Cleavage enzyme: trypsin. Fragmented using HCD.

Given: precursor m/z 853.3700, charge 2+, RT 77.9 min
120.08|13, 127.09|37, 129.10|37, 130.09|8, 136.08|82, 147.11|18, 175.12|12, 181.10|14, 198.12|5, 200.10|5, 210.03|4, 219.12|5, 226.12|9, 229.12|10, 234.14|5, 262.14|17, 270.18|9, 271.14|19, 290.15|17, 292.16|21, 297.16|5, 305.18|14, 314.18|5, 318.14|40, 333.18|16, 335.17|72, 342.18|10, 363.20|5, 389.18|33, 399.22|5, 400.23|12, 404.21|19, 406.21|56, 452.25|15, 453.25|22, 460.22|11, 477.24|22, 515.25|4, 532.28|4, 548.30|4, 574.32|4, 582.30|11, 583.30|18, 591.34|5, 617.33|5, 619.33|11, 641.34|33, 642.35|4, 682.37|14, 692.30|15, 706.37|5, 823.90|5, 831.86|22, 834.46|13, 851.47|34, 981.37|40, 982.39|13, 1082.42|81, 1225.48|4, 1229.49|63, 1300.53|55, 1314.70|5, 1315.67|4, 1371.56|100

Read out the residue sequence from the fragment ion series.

From precursor m/z 853.3700 and charge 2+, the neutral mass comes to 1704.725 Da.

With water plus a proton (19.018) as the starting point, the y ladder from the C-terminus reads:
y1 147.11: +128.09 = K
y2 262.14: +115.03 = D
y3 333.18: +71.04 = A
y4 404.21: +71.03 = A
y5 532.28: +128.07 = Q
y6 692.30: +160.02 = C(+57.02)
y8 981.37: +289.07 = perhaps C(+57.02) + E (order unknown)
y9 1082.42: +101.05 = T
y10 1229.49: +147.07 = F
y11 1300.53: +71.04 = A
y12 1371.56: +71.03 = A
What remains between the final y ion and the whole peptide (MH+)? 334.17 = a stretch that the mass alone does not identify

b ladder from the N-terminus, baseline proton = 1.007:
b? 335.17: +334.16 = a stretch that the mass alone does not identify
b? 406.21: +71.04 = A
b? 477.24: +71.03 = A

Together the steps give [334.16 Da]AAFT[289.07 Da]C(+57.02)QAADK, with each open stretch written as its mass.

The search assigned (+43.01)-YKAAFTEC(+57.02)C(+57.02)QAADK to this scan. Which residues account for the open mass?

334.16: (+43.01)-YK, 334.164 by calculation
289.07: EC(+57.02), 289.073 by calculation
Calculated mass 1704.724 Da; observed 1704.725 Da.

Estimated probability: 0.98
Peaks accounted for: immonium F at 120.08; y1-H2O at 129.10; y1-NH3 at 130.09; immonium Y at 136.08; y1 at 147.11; internal QA at 200.10; y2 at 262.14; internal QAA at 271.14; internal AAF at 290.15; b2-NH3 at 318.14; y3 at 333.18; b2 at 335.17; b3-NH3 at 389.18; y4 at 404.21; b3 at 406.21; b4-NH3 at 460.22; b4 at 477.24; y5-NH3 at 515.25; y5 at 532.28; y6 at 692.30; y8 at 981.37; y9 at 1082.42; y10 at 1229.49; y11 at 1300.53; y12 at 1371.56